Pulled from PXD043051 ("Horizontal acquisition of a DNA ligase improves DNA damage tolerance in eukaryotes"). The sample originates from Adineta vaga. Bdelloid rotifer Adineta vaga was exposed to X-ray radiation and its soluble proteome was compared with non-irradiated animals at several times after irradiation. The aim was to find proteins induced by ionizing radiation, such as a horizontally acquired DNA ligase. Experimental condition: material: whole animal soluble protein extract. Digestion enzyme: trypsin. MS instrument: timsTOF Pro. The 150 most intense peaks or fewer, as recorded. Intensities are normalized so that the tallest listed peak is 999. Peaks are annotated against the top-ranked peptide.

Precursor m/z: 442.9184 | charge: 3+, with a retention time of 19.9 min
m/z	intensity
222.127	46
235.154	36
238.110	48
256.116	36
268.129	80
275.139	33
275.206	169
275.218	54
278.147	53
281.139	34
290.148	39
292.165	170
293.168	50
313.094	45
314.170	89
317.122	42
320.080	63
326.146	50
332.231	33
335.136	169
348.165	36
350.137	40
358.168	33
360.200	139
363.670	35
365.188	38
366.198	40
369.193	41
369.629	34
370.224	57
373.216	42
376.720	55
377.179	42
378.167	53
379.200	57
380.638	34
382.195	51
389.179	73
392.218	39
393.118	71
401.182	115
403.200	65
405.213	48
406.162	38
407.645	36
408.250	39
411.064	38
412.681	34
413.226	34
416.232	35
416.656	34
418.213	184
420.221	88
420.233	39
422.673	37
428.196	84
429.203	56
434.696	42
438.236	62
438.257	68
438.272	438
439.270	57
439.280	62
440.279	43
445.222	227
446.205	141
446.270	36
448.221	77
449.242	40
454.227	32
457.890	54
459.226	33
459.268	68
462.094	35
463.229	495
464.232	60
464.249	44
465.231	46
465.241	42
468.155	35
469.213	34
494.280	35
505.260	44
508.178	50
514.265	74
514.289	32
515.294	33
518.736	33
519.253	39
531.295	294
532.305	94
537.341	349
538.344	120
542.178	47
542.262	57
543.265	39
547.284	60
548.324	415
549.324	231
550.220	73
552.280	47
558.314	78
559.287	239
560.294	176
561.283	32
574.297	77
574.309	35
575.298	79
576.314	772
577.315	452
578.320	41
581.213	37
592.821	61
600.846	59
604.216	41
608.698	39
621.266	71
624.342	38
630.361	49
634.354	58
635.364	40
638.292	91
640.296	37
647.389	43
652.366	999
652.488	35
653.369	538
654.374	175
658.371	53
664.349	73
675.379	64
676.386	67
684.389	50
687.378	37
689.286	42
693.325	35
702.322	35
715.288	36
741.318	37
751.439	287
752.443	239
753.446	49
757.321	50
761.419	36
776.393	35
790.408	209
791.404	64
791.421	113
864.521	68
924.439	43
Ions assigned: 275.206 y(2), 438.272 y(3), 537.341 y(4), 652.366 y(5), 751.439 y(6), 864.521 y(7), 292.165 b(2), 463.229 b(4), 576.314 b(5), 675.379 b(6), 790.408 b(7), 634.354 y(5)-H2O, 275.139 b(2)-NH3, 389.179 b(3)-NH3, 445.222 b(4)-H2O, 446.205 b(4)-NH3, 558.314 b(5)-H2O, 559.287 b(5)-NH3, 647.389 a(6), 314.170 int(VDV), 335.136 int(YNG), 378.167 int(DVY), 448.221 int(YNGL), 293.168 b(2) iso1, 464.232 b(4) iso1, 538.344 y(4) iso1, 560.294 b(5)-NH3 iso1, 577.315 b(5) iso1, 578.320 b(5) iso2, 653.369 y(5) iso1, 654.374 y(5) iso2, 752.443 y(6) iso1, 753.446 y(6) iso2, 791.404 b(7) iso1
Proposed peptide: KYNGLVDVYKK
Posterior probability: 99%
Not ruled out: none found
Modifications: none
Formula: C62H99N15O17
Calculated monoisotopic mass: 1325.7343 Da
Precursor mass error: -0.7 ppm
Share of listed intensity explained: 52%
Protein: ADP/ATP translocase (EDS130_LOCUS9690, A0A813ZHV1)
Position in protein: 158-168
Precursor neutral mass: 1325.733 Da
Residues the ladder does not order: K1-Y2, N3-G4